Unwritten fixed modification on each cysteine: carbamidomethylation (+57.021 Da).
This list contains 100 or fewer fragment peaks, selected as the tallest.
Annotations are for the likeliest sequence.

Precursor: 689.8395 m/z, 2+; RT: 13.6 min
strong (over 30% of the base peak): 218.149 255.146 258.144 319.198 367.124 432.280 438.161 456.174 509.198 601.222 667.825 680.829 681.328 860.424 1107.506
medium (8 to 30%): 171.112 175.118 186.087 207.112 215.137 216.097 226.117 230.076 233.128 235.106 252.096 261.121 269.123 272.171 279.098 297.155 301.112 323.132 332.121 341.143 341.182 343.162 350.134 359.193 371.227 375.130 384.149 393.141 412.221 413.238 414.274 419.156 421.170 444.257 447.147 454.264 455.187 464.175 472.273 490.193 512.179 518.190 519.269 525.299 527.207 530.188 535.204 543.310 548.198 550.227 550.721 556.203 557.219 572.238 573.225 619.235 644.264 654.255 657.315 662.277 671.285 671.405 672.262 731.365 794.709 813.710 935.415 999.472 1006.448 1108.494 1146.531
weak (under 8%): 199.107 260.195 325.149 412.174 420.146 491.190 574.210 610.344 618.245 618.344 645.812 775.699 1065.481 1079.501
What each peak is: y1 +R 175.12, y2 +P 272.17, y4 +AT 444.26, y7 +GTE 731.37, y8 +E 860.42, b2 +TN 216.10, b4 +FR 519.27, b8 935.42, b9 +A 1006.45, b10 +T 1107.51, y2-NH3 255.15, y6-NH3 657.32, y9-NH3 999.47, a10 1079.50, precursor-H2O 2+ 680.83, precursor-NH3 2+ 681.33
Best match: TNFREGTEATPR
P(correct): 0.99
Chemical formula: C57H91N19O21
Mass error: +0.5 ppm
Intensity explained: 19%
Bonds covered: 7 of 11
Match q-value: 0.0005
Precursor neutral mass: 1377.664 Da
Order not fixed by the main ion series: T1-N2, F3-R4, G6-E8

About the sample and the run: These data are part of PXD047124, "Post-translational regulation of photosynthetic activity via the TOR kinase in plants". Taxon: Nicotiana benthamiana. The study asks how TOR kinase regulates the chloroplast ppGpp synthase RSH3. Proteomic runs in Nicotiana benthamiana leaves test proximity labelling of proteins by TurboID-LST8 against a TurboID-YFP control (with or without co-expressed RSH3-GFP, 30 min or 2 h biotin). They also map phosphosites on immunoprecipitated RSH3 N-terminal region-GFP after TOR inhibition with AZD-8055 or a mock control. Sample conditions: material: leaf. Proteins were cut into peptides with trypsin. Measured on Q Exactive (HCD).